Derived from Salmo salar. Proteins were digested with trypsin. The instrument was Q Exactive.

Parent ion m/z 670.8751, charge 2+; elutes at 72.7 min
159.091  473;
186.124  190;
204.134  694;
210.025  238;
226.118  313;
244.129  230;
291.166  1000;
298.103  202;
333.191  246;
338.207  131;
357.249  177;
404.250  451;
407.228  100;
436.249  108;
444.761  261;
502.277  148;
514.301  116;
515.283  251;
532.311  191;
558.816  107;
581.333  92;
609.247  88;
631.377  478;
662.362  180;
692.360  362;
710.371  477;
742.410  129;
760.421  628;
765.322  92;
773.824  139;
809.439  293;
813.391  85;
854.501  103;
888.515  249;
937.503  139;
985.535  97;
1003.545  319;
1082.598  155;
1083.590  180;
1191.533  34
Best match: [Gln->pyro-Glu]-QLLDKEVQLSGK [0.99]
Modifications: cyclisation to pyroglutamate on the N-terminus | Formula: C59H101N15O20 | Monoisotopic mass: 1339.7347 Da | Precursor error: +0.7 ppm | Explained intensity: 74% | Bonds covered: 9 of 11 | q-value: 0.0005 | Protein's organism: Salmo salar | Order not shown by the fragments: Q1-L2, G11-K12
Fragment assignments: 186.124 -> y2-H2O; 204.134 -> y2; 244.129 -> DK internal; 291.166 -> y3; 338.207 -> b3; 404.250 -> y4; 436.249 -> y8-NH3++; 444.761 -> y8++; 502.277 -> y9++; 514.301 -> y5-H2O; 515.283 -> y5-NH3; 532.311 -> y5; 558.816 -> y10++; 581.333 -> b5; 631.377 -> y6; 662.362 -> prec-NH3++; 692.360 -> b6-H2O; 710.371 -> b6; 742.410 -> y7-H2O; 760.421 -> y7; 809.439 -> b7; 888.515 -> y8; 937.503 -> b8; 985.535 -> y9-H2O; 1003.545 -> y9